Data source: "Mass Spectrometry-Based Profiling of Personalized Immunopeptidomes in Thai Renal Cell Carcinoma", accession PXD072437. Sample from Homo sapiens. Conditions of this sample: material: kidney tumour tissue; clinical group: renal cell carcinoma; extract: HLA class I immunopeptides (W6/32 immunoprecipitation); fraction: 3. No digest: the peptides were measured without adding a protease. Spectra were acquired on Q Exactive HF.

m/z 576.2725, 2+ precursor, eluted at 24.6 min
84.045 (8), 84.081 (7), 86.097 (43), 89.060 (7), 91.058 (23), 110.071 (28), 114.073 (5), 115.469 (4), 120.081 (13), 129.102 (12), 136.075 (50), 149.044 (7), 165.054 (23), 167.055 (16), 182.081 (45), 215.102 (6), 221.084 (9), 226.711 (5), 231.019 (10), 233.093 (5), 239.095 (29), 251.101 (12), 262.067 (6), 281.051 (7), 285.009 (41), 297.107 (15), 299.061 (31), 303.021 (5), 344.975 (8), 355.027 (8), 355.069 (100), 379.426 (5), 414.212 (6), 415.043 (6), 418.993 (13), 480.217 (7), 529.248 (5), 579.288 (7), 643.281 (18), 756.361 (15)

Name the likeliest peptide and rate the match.
YLHDNIVDY (prob. 0.99)

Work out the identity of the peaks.
136.075: Y immonium; 182.081: y1; 86.097: L/I immonium; 110.071: H immonium; 643.281: b5; 297.107: y2; 756.361: b6; 480.217: internal-LHDN; 414.212: b3

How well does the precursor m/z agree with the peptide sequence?
By calculation the m/z is 576.2720, which means an error of +0.8 ppm.